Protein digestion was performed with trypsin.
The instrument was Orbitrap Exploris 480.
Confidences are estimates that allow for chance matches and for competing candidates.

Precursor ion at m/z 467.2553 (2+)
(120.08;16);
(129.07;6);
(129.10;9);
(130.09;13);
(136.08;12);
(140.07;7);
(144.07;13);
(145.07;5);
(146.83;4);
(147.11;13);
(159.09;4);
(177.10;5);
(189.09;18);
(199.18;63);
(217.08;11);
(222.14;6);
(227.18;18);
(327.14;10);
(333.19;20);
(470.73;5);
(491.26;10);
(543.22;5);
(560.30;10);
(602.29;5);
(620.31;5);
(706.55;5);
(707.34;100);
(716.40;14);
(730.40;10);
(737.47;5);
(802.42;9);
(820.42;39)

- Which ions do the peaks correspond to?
  129.10 y1-H2O
130.09 y1-NH3
147.11 y1
159.09 immonium W
189.09 int. SE-CO
199.18 a2
217.08 int. SE
227.18 b2
333.19 y2
491.26 y4
620.31 y5
707.34 y6
802.42 y7-H2O
820.42 y7

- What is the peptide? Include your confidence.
  - ILSEGTWK | 0.99